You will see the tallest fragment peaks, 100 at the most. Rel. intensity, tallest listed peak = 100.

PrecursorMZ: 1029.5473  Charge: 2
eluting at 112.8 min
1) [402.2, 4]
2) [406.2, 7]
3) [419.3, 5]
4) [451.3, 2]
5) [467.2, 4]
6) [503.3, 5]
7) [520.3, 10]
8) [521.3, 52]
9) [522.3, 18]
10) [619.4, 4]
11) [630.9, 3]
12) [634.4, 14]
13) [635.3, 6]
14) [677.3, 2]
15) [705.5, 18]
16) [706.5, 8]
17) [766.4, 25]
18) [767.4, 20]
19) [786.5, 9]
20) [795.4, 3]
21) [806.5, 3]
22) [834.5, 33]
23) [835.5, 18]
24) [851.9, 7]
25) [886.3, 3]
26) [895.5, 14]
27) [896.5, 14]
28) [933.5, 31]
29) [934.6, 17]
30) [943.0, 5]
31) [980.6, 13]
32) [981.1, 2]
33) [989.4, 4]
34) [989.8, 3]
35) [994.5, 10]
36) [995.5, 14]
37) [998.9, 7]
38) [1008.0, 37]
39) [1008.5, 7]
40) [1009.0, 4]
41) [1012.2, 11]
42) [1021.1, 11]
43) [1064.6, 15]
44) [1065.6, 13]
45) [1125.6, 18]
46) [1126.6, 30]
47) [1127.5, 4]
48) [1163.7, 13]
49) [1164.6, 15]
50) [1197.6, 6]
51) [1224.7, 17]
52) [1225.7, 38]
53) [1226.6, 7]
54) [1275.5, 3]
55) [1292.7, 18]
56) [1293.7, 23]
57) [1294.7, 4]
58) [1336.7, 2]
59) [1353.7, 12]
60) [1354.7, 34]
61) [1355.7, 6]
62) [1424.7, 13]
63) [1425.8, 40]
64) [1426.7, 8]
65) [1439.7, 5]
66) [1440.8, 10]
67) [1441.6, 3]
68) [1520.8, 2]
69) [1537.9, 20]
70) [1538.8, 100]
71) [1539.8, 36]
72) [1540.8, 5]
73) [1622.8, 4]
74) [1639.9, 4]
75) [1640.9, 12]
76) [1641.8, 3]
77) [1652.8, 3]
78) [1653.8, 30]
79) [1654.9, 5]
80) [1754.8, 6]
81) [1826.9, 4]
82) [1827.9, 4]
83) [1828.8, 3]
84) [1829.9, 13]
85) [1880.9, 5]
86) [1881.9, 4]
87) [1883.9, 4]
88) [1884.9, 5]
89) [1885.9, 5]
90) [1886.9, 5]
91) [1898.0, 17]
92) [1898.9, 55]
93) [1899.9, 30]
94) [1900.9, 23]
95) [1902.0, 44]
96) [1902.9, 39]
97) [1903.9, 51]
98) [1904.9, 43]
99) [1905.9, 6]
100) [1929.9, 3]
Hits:
1. [TMTpro]-TDLAEVMVEFVTPFR | confident, 99%
Modifications: a TMTpro tag on the N-terminus
Molecular formula: C88[13C]7H149N19[15N]2O27S
Monoisotopic mass: 2057.0828 Da
Explained intensity: 40%
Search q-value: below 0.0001
Measured neutral mass: 2057.080 Da
Identified fragments: 419.3 [y3 +PFR], 520.3 [y4 +T], 619.4 [y5 +V], 766.4 [y6 +F], 895.5 [y7 +E], 994.5 [y8 +V], 1125.6 [y9 +M], 1224.7 [y10 +V], 1353.7 [y11 +E], 1424.7 [y12 +A], 1537.9 [y13 +L], 1652.8 [y14 +D], 406.2 [b1 +[TMTpro]-T], 521.3 [b2 +D], 634.4 [b3 +L], 705.5 [b4 +A], 834.5 [b5 +E], 933.5 [b6 +V], 1064.6 [b7 +M], 1163.7 [b8 +V], 1292.7 [b9 +E], 1439.7 [b10 +F], 1538.8 [b11 +V], 1639.9 [b12 +T], 1883.9 [b14 +PF], 402.2 [y3-NH3], 1336.7 [y11-NH3], 806.5 [a5], 522.3 [b2 isotope], 635.3 [b3 isotope], 706.5 [b4 isotope], 835.5 [b5 isotope], 934.6 [b6 isotope], 1539.8 [b11 isotope], 1884.9 [b14 isotope]

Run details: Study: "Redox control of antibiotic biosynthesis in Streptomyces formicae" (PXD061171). Sample organism: Streptomyces formicae. Sample details: material: whole-cell biomass; medium: SFM agar; time: 5 days growth. The proteins underwent trypsin digestion. Spectra were acquired by CID fragmentation; the instrument was Orbitrap Eclipse. Fragment tolerance: 0.5 m/z.